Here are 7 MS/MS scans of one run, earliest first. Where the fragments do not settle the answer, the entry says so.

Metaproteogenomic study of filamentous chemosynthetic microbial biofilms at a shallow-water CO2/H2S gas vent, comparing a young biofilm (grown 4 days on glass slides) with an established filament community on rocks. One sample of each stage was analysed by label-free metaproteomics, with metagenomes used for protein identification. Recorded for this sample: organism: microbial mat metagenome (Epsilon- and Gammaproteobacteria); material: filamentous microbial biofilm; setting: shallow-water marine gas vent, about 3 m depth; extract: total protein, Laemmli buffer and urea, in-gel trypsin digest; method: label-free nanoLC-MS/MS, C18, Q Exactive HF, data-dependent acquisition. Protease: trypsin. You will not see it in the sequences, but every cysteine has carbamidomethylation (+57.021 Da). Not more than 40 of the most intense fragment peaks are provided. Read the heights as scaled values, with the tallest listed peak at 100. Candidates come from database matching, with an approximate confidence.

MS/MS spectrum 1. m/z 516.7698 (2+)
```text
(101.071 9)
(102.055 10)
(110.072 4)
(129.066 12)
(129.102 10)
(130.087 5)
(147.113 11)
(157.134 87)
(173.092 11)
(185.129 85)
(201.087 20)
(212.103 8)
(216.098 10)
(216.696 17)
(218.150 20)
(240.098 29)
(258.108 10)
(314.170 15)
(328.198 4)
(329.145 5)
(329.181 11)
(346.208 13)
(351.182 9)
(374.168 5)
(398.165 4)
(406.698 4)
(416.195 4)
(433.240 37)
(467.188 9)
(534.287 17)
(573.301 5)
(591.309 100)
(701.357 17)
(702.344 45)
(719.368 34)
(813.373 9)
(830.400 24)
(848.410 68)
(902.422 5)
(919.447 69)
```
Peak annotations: nothing assigned
Possible sequences: unidentified

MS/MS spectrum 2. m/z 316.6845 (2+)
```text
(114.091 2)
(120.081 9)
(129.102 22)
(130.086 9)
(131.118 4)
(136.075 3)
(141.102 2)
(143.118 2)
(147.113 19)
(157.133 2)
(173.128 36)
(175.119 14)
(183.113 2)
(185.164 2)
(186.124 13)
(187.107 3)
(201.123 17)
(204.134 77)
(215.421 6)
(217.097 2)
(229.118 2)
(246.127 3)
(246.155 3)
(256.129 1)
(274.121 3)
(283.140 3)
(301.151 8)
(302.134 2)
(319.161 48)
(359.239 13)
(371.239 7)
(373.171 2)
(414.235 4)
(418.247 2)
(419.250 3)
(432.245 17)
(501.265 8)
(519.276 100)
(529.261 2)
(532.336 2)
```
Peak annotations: nothing assigned
Possible sequences: unidentified

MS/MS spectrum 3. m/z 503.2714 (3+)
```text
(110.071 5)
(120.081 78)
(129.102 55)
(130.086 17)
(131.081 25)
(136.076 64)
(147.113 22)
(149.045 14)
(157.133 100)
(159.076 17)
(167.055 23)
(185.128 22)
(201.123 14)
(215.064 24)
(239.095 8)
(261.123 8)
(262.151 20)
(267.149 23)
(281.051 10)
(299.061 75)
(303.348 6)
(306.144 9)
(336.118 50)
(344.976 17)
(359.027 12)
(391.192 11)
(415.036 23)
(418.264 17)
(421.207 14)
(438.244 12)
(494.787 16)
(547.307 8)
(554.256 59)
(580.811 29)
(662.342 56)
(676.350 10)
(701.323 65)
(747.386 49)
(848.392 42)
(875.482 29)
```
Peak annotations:
147.113 y1 +K
267.149 y5++
580.811 y11++
185.128 b2 +AL
129.102 y1-H2O
130.086 y1-NH3
157.133 a2
136.076 imm Y
Possible sequences:
  ALYGEIKAEESGIK 0.90
Molecular formula: C67H110N16O23 | Cleavages seen: 4 of 13

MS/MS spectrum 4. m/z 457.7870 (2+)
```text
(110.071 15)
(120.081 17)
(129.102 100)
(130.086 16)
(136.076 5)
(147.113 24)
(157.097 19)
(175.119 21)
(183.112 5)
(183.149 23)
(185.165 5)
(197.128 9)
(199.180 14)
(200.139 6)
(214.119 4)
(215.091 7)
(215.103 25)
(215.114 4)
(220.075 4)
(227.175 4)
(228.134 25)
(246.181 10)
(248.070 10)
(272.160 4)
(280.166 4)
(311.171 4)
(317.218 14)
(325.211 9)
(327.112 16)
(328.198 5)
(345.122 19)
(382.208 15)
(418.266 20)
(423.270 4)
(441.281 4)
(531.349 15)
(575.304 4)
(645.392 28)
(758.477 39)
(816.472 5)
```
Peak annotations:
147.113 y1 +K
246.181 y2 +V
317.218 y3 +A
418.266 y4 +T
531.349 y5 +I
645.392 y6 +N
758.477 y7 +L
157.097 b2 +GV
130.086 y1-NH3
129.102 a2
200.139 int LN-CO
228.134 int LN
272.160 int TAV
Possible sequences:
  GVLNITAVK 0.99
Molecular formula: C41H75N11O12 | Cleavages seen: 7 of 8

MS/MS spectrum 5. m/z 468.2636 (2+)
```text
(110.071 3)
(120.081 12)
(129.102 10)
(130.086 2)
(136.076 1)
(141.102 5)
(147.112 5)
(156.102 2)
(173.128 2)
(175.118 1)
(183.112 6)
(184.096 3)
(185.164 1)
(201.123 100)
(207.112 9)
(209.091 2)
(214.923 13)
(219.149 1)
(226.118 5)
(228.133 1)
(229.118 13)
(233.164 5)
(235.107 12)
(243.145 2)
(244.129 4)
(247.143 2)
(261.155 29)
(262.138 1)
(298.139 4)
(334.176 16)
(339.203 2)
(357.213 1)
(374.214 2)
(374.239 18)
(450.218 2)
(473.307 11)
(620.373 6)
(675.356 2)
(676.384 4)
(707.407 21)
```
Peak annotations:
147.112 y1 +K
261.155 y2 +N
374.239 y3 +I
473.307 y4 +V
620.373 y5 +F
707.407 y6 +S
229.118 b2 +DL
129.102 y1-H2O
130.086 y1-NH3
243.145 y2-H2O
244.129 y2-NH3
357.213 y3-NH3
298.139 b3-H2O
201.123 a2
207.112 int SF-CO
219.149 int FV-CO
228.133 int IN
235.107 int SF
247.143 int FV
334.176 int SFV
120.081 imm F
Possible sequences:
  DLSFVINK 0.95
Molecular formula: C43H70N10O13 | Cleavages seen: 6 of 7

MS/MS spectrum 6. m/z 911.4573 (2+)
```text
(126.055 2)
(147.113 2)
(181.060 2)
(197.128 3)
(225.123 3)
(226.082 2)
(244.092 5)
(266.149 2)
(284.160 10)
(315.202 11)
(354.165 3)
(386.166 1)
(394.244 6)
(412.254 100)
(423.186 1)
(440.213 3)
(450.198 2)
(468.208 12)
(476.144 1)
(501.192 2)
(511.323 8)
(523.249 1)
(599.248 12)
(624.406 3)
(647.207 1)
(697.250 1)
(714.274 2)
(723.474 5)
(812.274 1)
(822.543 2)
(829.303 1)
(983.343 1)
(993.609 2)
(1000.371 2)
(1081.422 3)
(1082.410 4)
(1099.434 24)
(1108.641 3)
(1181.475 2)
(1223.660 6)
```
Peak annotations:
147.113 y1 +K
315.202 y3 +PA
412.254 y4 +P
511.323 y5 +V
624.406 y6 +I
723.474 y7 +V
225.123 b2 +[Gln->pyro-Glu]-QL
1099.434 b10
394.244 y4-H2O
1081.422 b10-H2O
1082.410 b10-NH3
1181.475 b11-NH3
197.128 a2
266.149 int PPA
476.144 int DNMD
Possible sequences:
  [Gln->pyro-Glu]-QLDNMDDGNIVIVPPAK 0.50
  [Gln->pyro-Glu]-QLDNMDDGNVIIVPPAK 0.25

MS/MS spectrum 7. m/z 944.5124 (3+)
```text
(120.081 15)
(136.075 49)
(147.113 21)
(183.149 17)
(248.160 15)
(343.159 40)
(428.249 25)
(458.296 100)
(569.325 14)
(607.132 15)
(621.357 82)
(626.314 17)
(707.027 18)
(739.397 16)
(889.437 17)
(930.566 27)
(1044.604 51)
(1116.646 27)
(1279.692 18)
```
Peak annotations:
147.113 y1 +K
248.160 y2 +T
458.296 y4 +PL
621.357 y5 +Y
930.566 y8 +PLV
1044.604 y10 +GG
343.159 b4
569.325 b6 +II
739.397 b8-H2O
136.075 imm Y
Possible sequences:
  GDGLIISTPTGATAYNLAAGGPLVYPLTK 0.90
Molecular formula: C129H207N31O40 | Cleavages seen: 8 of 28